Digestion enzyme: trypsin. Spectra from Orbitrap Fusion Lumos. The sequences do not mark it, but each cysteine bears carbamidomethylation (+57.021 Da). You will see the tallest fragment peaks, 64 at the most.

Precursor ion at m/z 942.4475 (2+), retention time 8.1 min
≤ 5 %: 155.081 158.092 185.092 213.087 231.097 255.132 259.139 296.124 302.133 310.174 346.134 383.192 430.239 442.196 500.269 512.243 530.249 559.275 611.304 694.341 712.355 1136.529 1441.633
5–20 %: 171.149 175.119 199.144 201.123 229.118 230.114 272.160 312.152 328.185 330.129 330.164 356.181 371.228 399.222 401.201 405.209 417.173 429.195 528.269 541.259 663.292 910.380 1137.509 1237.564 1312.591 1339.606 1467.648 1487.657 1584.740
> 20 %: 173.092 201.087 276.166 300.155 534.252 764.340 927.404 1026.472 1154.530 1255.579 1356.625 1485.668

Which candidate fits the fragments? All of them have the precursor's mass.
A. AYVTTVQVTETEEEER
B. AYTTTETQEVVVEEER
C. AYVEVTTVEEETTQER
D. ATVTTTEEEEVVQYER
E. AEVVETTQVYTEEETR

AEVVETTQVYTEEETR, candidate E.

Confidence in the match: very strong
Annotated peaks: 175.119 = y1, 276.166 = y2, 405.209 = y3, 534.252 = y4, 663.292 = y5, 764.340 = y6, 927.404 = y7, 1026.472 = y8, 1154.530 = y9, 1255.579 = y10, 1356.625 = y11, 1485.668 = y12, 1584.740 = y13, 201.087 = b2, 300.155 = b3, 399.222 = b4, 528.269 = b5, 158.092 = y1-NH3, 259.139 = y2-NH3, 910.380 = y7-NH3, 1136.529 = y9-H2O, 1137.509 = y9-NH3, 1237.564 = y10-H2O, 1339.606 = y11-NH3, 1467.648 = y12-H2O, 611.304 = b6-H2O, 712.355 = b7-H2O, 173.092 = a2, 272.160 = a3, 371.228 = a4, 500.269 = a5, 171.149 = internal VV-CO, 199.144 = internal VV, 201.123 = internal EV-CO, 213.087 = internal ET-H2O, 229.118 = internal EV, 230.114 = internal TQ, 231.097 = internal ET, 310.174 = internal EVV-H2O, 328.185 = internal EVV, 330.164 = internal VET